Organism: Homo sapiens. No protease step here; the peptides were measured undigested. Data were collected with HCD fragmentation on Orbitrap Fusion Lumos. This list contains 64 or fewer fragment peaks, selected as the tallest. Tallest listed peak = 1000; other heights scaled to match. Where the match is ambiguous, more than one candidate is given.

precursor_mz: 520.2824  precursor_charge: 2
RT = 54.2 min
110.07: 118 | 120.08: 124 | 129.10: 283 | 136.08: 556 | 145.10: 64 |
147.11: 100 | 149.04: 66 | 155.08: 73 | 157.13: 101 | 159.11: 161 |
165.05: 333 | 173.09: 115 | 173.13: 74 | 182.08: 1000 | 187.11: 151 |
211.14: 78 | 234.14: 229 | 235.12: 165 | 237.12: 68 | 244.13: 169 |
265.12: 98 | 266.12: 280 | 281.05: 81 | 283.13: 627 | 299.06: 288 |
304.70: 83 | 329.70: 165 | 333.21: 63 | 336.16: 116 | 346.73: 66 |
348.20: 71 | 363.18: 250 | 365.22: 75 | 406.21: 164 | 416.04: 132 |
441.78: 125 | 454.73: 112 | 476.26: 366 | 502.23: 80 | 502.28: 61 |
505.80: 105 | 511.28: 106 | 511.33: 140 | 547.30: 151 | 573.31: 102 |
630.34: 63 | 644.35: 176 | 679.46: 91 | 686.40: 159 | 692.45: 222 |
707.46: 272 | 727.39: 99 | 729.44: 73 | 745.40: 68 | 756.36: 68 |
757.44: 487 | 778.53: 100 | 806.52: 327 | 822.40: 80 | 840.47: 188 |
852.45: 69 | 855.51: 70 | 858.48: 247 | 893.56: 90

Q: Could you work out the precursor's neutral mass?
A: Applying (m/z − 1.00728) × 2 yields 1038.550 Da.

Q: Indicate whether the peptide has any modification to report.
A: No modifications to list.

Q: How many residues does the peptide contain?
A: It has 9 residues.

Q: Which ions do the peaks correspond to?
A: 182.08 (y1 +Y), 283.13 (y2 +T), 211.14 (b2 +LP), 348.20 (b3 +H), 476.26 (b4 +Q), 573.31 (b5 +P), 686.40 (b6 +L), 757.44 (b7 +A), 858.48 (b8 +T), 265.12 (y2-H2O), 336.16 (y3-H2O), 406.21 (y7-H2O^2+), 454.73 (y8-H2O^2+), 840.47 (b8-H2O), 729.44 (a7), 511.28 (prec-H2O^2+), 145.10 (int. AT-CO), 155.08 (int. AT-H2O), 173.09 (int. AT), 235.12 (int. PH), 266.12 (int. HQ), 363.18 (int. PHQ), 644.35 (int. PHQPLA), 110.07 (imm(H)), 136.08 (imm(Y))

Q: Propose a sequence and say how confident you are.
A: LPHQPLATY [very strong]

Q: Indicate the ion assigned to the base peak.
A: The identity of the m/z 182.08 peak is y1: the last residue (Y), charge 1+.

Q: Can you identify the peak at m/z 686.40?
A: m/z 686.40 is labelled b6, which refers to the first 6 residues (LPHQPL), charge 1+.

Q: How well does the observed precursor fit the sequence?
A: Calculated m/z: 520.2822; error: +0.4 ppm.

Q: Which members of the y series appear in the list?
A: y1 and y2.